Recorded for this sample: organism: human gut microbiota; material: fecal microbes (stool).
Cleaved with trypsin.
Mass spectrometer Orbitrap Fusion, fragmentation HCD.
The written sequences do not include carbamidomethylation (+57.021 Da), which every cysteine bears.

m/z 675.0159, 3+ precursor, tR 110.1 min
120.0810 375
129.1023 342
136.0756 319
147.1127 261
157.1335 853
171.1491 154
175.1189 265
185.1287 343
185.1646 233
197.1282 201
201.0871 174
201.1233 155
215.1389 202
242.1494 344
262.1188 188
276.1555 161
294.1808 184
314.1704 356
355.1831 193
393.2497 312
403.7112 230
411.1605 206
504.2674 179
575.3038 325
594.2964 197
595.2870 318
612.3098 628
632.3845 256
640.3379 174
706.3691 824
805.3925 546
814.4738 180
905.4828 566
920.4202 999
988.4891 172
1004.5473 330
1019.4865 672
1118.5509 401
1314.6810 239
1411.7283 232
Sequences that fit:
#1 AIGAGAGNPPVVVDETADIEK (prob. 0.99)
Modifications: none | Theoretical neutral mass: 2022.0269 Da | Mass error: -0.5 ppm | Intensity explained: 74% | Backbone bonds with an ion: 12 of 20 | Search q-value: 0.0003
Peaks accounted for: 129.1023 [y1-H2O], 147.1127 [y1], 157.1335 [a2], 185.1287 [b2], 197.1282 [int(PV)], 242.1494 [b3], 276.1555 [y2], 294.1808 [int(PPV)], 314.1704 [int(VVD)], 393.2497 [int(PPVV)], 504.2674 [y4], 575.3038 [y5], 594.2964 [b8-H2O], 595.2870 [b8-NH3], 612.3098 [b8], 706.3691 [y13 2+], 805.3925 [y7], 905.4828 [b11], 920.4202 [y8], 1004.5473 [b12], 1019.4865 [y9], 1118.5509 [y10], 1314.6810 [y12], 1411.7283 [y13]